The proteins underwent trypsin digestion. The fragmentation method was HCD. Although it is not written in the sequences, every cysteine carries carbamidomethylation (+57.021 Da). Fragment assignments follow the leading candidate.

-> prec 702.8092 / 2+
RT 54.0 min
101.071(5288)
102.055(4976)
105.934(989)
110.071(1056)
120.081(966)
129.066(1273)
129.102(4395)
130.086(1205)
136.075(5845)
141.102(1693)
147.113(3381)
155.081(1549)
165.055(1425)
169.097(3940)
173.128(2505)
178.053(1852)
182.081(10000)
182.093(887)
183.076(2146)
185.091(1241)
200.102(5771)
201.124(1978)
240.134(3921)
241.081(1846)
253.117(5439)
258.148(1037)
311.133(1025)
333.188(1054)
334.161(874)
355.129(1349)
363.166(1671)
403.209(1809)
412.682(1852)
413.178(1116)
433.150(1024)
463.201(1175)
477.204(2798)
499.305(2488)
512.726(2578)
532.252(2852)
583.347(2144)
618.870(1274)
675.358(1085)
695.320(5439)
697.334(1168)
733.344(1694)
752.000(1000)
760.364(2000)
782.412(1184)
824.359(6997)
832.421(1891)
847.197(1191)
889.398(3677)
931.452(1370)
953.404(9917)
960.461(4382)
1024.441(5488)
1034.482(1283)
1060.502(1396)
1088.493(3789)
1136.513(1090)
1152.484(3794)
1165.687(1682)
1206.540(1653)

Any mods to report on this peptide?
Yes, it has oxidation on M2.

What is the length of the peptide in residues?
Length: 11 residues.

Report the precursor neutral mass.
Result 1403.604 Da; calc: (m/z − 1.00728) × 2.

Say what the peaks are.
ion	m/z
y1	182.081
b7	953.404
b6	824.359
imm Y	136.075
b8	1024.441
y2	253.117
b5	695.320
imm Q	101.071
imm E	102.055
b9	1152.484
b9-CH4SO	1088.493
b7-CH4SO	889.398
b4	532.252
b7++	477.204
b8++	512.726
b6-CH4SO	760.364
b6++	412.682
b3	403.209
y3-H2O	363.166

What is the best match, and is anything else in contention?
RM(+15.99)VEYEEAQAY (confidence 0.99)

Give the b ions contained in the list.
b3, b4, b5, b6, b7, b8 and b9.